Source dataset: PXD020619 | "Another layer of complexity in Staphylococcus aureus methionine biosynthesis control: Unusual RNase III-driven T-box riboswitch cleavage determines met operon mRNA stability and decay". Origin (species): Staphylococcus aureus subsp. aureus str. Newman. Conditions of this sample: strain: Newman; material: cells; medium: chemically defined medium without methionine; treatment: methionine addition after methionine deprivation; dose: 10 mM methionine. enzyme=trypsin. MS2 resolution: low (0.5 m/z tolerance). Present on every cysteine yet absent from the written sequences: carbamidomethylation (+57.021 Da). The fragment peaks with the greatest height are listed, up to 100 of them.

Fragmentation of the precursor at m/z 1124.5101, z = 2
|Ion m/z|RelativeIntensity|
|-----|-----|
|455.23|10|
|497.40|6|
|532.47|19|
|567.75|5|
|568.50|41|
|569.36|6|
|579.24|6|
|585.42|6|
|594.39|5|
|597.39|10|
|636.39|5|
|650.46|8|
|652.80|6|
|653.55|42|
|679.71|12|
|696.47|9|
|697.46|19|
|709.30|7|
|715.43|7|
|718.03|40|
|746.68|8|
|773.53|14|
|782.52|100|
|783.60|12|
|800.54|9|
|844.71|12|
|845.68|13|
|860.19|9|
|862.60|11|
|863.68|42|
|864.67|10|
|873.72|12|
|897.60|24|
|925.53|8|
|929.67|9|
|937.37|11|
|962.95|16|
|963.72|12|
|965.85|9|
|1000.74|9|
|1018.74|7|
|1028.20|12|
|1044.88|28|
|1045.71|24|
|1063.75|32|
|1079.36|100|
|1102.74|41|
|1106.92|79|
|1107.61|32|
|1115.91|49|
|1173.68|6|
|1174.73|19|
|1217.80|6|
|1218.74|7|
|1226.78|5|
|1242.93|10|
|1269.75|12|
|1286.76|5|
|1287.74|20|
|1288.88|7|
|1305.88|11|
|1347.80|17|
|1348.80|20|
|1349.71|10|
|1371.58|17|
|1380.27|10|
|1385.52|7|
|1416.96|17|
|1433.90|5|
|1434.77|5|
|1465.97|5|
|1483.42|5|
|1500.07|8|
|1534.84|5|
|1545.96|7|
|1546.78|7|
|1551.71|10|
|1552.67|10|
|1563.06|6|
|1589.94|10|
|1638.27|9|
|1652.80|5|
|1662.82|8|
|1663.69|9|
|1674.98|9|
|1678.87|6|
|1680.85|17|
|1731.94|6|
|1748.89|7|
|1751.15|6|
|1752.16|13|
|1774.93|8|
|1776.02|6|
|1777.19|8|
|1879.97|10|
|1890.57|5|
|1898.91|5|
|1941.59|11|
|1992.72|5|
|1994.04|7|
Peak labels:
m/z 455.23: b3
m/z 497.40: y4
m/z 532.47: y9(2+)
m/z 568.50: y5
m/z 569.36: y5 iso1
m/z 653.55: y11(2+)
m/z 697.46: y6
m/z 718.03: y12(2+)
m/z 773.53: y13-H2O(2+)
m/z 782.52: y13(2+)
m/z 845.68: y7-H2O
m/z 863.68: y7
m/z 864.67: y7 iso1
m/z 897.60: y15(2+)
m/z 925.53: b7-H2O
m/z 1044.88: y17(2+)
m/z 1063.75: y9
m/z 1115.91: parent-H2O(2+)
m/z 1174.73: y10-H2O
m/z 1287.74: y11-H2O
m/z 1305.88: y11
m/z 1385.52: b11
m/z 1416.96: y12-H2O
m/z 1434.77: y12
m/z 1534.84: b12-NH3
m/z 1545.96: y13-H2O
m/z 1546.78: y13-H2O iso1
m/z 1551.71: b12
m/z 1552.67: b12 iso1
m/z 1652.80: a13
m/z 1662.82: b13-H2O
m/z 1663.69: b13-H2O iso1
m/z 1674.98: y14-H2O
m/z 1680.85: b13
m/z 1879.97: b15
Peptide call: CYMTEEELEAER[+10.0083]EAQIAR[+10.0083]
Probability correct: 99%
Alternatives: none in contention
PTMs: a heavy SILAC label on R12 and a heavy SILAC label on R18
Molecular formula: C79[13C]12H146N18[15N]8O35S2
Theoretical neutral mass: 2247.0051 Da
Precursor error: +0.3 ppm
Bonds covered: 11 of 17
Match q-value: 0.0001
Taxon: Staphylococcus aureus
Residues whose order the peaks leave open: Y2-M3, T4-E5, L8-E9, A10-E11, I16-R18